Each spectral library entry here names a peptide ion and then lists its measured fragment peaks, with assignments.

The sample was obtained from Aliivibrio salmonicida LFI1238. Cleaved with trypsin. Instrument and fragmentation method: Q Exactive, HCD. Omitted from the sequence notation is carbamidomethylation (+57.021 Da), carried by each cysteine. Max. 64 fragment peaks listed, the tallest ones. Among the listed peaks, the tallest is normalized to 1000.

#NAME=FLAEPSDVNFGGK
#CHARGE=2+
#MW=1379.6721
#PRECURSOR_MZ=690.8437
mass/charge, Abund, ion
233.1646, 1000, a(2)
120.0809, 902, Imm-F
261.1593, 769, b(2)
920.4465, 473, y(9)
332.1965, 280, b(3)
129.1023, 220, y(1)-H2O
201.0868, 167, int(AE)
460.7268, 152, y(9)++
185.1283, 150, int(LA)
522.2664, 135, y(5)
110.0715, 124, 
157.1334, 124, int(LA-CO)
408.2235, 106, y(4)
1120.5265, 105, b(10)
621.3354, 95, y(6)
227.1024, 87, int(EP)
173.0920, 78, int(AE-CO)
823.3933, 75, y(8)
300.1187, 75, int(PSD)
185.1648, 59, 
147.1127, 56, y(1)
204.1341, 55, y(2)
199.1076, 51, int(EP-CO)
201.1231, 51, 
314.1709, 48, int(LAE)
433.2440, 46, 
736.3607, 46, y(7)
173.1283, 42, 
136.0757, 42, 
102.0553, 41, Imm-E
240.1340, 40, 
159.0916, 40, 
183.1127, 38, 
660.2982, 38, int(PSDVNF)
505.2404, 37, y(5)-NH3
185.0920, 36, int(PS)
371.1916, 35, 
130.0863, 35, y(1)-NH3
722.3701, 34, 
157.0971, 34, int(PS-CO)
903.4235, 33, y(9)-NH3
513.2304, 32, int(PSDVN)
277.1178, 31, 
411.1500, 30, 
1031.4777, 30, y(10)-H2O
496.2032, 30, 
348.1551, 28, 
399.1867, 28, int(PSDV)
215.1388, 27, 
1064.5747, 26, 
283.1397, 25, 
229.1180, 25, 
175.1189, 25, 
1049.4929, 24, y(10)
855.9493, 24, 
199.1803, 23, 
186.1237, 22, y(2)-H2O
209.0919, 21, int(EP-H2O)
282.1081, 21, int(PSD-H2O)
102.2722, 21, 
181.0971, 20, 
184.0603, 20, 
282.1806, 20, 
169.0969, 20, 
END
Reliability: very strong

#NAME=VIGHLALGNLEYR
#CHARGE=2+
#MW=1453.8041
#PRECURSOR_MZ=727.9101
mass/charge, Abund, ion
935.4943, 1000, y(8)
110.0716, 837, Imm-H
195.0877, 767, int(GH)
1048.5787, 585, y(9)
308.1716, 552, int(IGH)
167.0928, 542, int(GH-CO)
751.3732, 536, y(6)
379.2451, 478, a(4)
338.1823, 437, y(2)
407.2400, 430, b(4)
185.1649, 427, a(2)
864.4567, 419, y(7)
175.1190, 306, y(1)
129.1024, 258, 
251.1502, 217, int(HL)
520.3246, 191, b(5)
492.3293, 189, a(5)
1242.6604, 180, y(11)
223.1554, 179, int(HL-CO)
136.0758, 169, Imm-Y
143.1180, 169, int(IG-CO)
591.3616, 166, b(6)
120.0810, 162, 
379.2083, 156, int(GHLA)
178.0612, 141, 
492.2928, 139, 
593.3224, 132, y(10)++
164.1183, 126, 
604.3153, 119, 
848.4238, 116, 
213.1596, 115, b(2)
622.3343, 104, y(11)++ isotope
621.8332, 103, y(11)++
421.2556, 99, int(IGHL)
173.1285, 99, 
147.1129, 97, 
305.1975, 96, 
291.1661, 95, 
192.1131, 86, 
204.1342, 84, 
171.1129, 80, int(IG)
321.1560, 78, y(2)-NH3
277.2021, 73, 
101.0714, 65, 
563.3656, 64, a(6)
201.1234, 64, 
102.0554, 63, Imm-E
158.0925, 62, y(1)-NH3
231.0974, 61, 
619.3041, 59, 
178.1337, 59, 
280.1769, 58, 
200.1395, 57, int(NL-CO)
704.4443, 56, b(7)
478.2763, 55, 
722.7040, 53, 
694.3503, 53, y(5)
228.1339, 52, int(NL)
285.1557, 51, int(LGN)
215.1391, 51, 
288.2033, 49, 
393.2615, 49, 
336.1675, 49, 
467.2241, 49, y(3)
END
Reliability: very strong

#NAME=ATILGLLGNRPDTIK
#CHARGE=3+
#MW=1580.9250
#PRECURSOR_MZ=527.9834
mass/charge, Abund, ion
592.3431, 1000, y(11)++
268.1653, 722, b(3)-H2O
648.8848, 678, y(12)++
147.1127, 629, y(1)
900.4891, 479, y(8)
199.1804, 468, int(IL-CO)
284.1966, 432, int(ILG)
187.1440, 430, int(TI-CO)
173.0921, 401, b(2)
145.0971, 394, a(2)
129.1023, 391, y(1)-H2O
130.0863, 374, y(1)-NH3
597.8512, 326, 
1013.5734, 304, y(9)
143.1179, 264, int(LG-CO)
361.2442, 239, y(3)
507.2903, 237, y(9)++
120.0809, 218, 
171.1127, 198, int(LG)
823.4409, 195, 
1037.5735, 194, 
227.1753, 173, int(IL)
136.0757, 166, 
155.0814, 155, b(2)-H2O
175.1189, 155, 
502.2982, 152, 
1183.6797, 151, y(11)
705.4271, 147, y(13)++
215.1389, 145, int(TI)
127.0867, 135, 
563.8328, 133, y(10)++
936.5251, 132, 
924.4891, 124, 
191.1178, 121, 
286.1756, 115, b(3)
260.1967, 114, y(2)
369.2857, 109, 
197.1284, 100, int(TI-H2O)
450.7487, 99, y(8)++
573.3246, 91, y(5)
1150.6589, 90, 
159.1127, 90, 
219.1128, 90, 
240.1700, 84, 
387.2712, 83, 
239.1752, 82, 
110.0603, 81, 
540.2530, 78, 
754.3854, 74, 
1009.5803, 72, 
110.0715, 72, 
653.3356, 67, 
228.1340, 64, 
883.4659, 61, y(8)-NH3
313.7080, 59, 
867.4706, 57, 
843.4669, 55, y(7)
397.2802, 55, int(ILGL)
187.1077, 53, 
995.5605, 52, y(9)-H2O
1122.6625, 50, 
1049.6151, 46, 
288.2032, 46, 
641.2986, 46, 
END
Reliability: very strong

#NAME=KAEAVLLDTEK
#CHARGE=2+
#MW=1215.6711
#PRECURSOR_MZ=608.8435
mass/charge, Abund, ion
84.0812, 1000, Imm-K-NH3
129.1022, 943, y(1)-H2O
86.0968, 395, Imm-L/I
110.0715, 345, 
147.1126, 281, y(1)
239.0947, 183, 
225.0426, 156, 
130.0862, 153, y(1)-NH3
377.2024, 147, y(3)
200.1392, 122, b(2)
157.1334, 119, 
136.0756, 115, 
101.1076, 107, a(1)
718.3968, 99, y(6)
1088.5817, 98, y(10)
516.2597, 96, 
102.0552, 94, Imm-E
185.1282, 93, 
155.1177, 90, 
888.5012, 87, y(8)
605.3140, 87, y(5)
1017.5461, 85, y(9)
183.1126, 80, b(2)-NH3
221.0841, 79, 
452.2614, 73, 
492.2297, 73, y(4)
167.0553, 70, 
252.1084, 68, 
240.0942, 62, 
329.1811, 60, b(3)
175.1187, 59, 
258.1442, 58, y(2)-H2O
149.0447, 58, 
817.4658, 57, y(7)
499.2877, 57, b(5)
600.3298, 55, precursor-NH3++
300.1551, 54, int(EAV)
612.3715, 54, b(6)
299.0614, 54, 
311.1707, 53, b(3)-H2O
226.0421, 52, 
303.1777, 50, 
276.1551, 49, y(2)
84.0447, 45, Imm-E-H2O
201.0866, 45, 
840.4815, 45, b(8)
272.1236, 44, int(AEA)
312.1550, 44, b(3)-NH3
227.0392, 43, 
199.0710, 41, 
565.3447, 40, 
182.1289, 39, b(2)-H2O
300.0606, 37, 
295.1838, 35, 
294.1811, 33, 
383.1918, 33, b(4)-NH3
725.4539, 33, b(7)
766.3992, 32, 
241.0918, 32, 
217.0816, 32, 
406.2146, 31, 
413.2383, 30, int(EAVL)
471.2919, 30, a(5)
400.2182, 30, b(4)
END
Reliability: very strong